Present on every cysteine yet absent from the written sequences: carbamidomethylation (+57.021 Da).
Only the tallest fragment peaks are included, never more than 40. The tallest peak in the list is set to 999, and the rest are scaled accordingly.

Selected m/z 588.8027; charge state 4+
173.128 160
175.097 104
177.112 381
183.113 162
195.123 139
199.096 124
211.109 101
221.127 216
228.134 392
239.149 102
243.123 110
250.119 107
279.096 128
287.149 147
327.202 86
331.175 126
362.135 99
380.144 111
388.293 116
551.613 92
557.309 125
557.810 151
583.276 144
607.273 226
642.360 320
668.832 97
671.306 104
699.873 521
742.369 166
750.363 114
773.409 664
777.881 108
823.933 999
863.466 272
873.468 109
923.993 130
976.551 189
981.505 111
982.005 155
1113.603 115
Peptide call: LNYDTVTFDGLHISLCDLKK 99%
Molecular formula: C105H166N26O33S; Calculated mass: 2351.1831 Da; Precursor error: -0.6 ppm; Protein: E3 ubiquitin-protein ligase RBBP6 (RBBP6, Q7Z6E9); Residues: 12-31; Observed mass: 2351.182 Da; Order taken from the database: L1-N2, G10-L11, S14-D17, L18-K20
Fragment annotation:
823.933  y_14 2+
773.409  y_13 2+
699.873  y_12 2+
228.134  b_2
642.360  y_11 2+
863.466  y_7
607.273  b_5
976.551  y_8
982.005  y_17 2+ isotope
557.810  y_9 2+ isotope
923.993  y_16 2+
279.096  internal YD
557.309  y_9 2+
388.293  y_3
1113.603  y_9
981.505  y_17 2+
380.144  internal YDT
873.468  y_15 2+
211.109  b_2-NH3
362.135  internal YDT-H2O

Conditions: In terms of species, the sample is from Homo sapiens. The sample: strain: U2OS; treatment: hydroxyurea; time: 24 h; extract: His10-SUMO-2 conjugate purification (denaturing). The proteins underwent trypsin digestion. Acquired with HCD fragmentation.